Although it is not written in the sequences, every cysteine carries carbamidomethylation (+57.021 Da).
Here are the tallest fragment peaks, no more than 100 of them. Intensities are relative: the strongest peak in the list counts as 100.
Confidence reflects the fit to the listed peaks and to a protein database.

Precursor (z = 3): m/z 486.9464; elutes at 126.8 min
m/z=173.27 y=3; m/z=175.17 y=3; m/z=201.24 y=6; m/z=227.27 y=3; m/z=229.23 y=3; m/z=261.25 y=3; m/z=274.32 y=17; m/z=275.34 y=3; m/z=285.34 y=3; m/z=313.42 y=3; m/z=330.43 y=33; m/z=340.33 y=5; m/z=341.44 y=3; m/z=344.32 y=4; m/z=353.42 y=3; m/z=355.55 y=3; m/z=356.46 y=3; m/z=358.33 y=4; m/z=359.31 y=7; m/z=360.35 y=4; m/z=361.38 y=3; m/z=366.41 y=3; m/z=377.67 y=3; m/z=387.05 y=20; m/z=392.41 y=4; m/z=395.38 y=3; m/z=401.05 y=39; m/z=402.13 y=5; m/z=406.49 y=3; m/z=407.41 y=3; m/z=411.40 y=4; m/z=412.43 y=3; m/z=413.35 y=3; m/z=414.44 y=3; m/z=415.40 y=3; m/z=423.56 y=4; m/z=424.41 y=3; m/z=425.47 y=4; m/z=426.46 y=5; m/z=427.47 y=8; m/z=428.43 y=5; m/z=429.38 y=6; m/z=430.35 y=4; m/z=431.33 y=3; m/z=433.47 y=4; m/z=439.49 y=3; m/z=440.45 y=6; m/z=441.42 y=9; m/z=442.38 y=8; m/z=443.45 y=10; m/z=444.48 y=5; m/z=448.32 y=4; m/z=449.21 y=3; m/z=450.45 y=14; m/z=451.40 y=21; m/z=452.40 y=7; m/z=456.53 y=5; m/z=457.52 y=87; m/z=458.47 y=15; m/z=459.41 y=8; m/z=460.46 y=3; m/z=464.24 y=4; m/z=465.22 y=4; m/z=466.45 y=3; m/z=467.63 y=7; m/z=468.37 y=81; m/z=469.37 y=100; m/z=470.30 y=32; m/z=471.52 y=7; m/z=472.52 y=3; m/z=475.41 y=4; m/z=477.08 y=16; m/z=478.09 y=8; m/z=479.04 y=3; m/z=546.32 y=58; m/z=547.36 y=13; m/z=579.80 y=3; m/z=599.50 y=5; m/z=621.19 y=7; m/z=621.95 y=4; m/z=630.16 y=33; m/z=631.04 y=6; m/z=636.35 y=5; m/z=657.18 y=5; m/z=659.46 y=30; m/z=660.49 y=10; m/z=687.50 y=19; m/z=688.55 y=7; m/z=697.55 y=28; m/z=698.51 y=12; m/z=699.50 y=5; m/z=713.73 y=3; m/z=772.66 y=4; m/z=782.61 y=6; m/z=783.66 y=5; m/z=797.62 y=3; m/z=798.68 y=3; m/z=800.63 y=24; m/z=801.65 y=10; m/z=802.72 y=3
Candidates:
#1 QQSDEVLTVIKAK (confidence 45%)
Fragment ions: 330.43 (y6++), 387.05 (y7++), 401.05 (b7++), 427.47 (y8-H2O++), 441.42 (y4-H2O or b4-H2O), 451.40 (b8++), 659.46 (y6), 660.49 (y6 13C), 687.50 (b6), 688.55 (b6 13C), 772.66 (y7), 800.63 (b7), 801.65 (b7 13C)

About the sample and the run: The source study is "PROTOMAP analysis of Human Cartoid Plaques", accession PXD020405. The sample was obtained from Homo sapiens. Sample conditions: material: carotid atherosclerotic plaque tissue; clinical group: carotid atherosclerosis; method: SDS-PAGE in-gel tryptic digest, label-free LC-MS/MS; fraction: gel band 11. Proteins were subjected to digestion with trypsin. The experiment used CID for fragmentation. Low-resolution MS/MS; allow 0.5 m/z on fragment masses.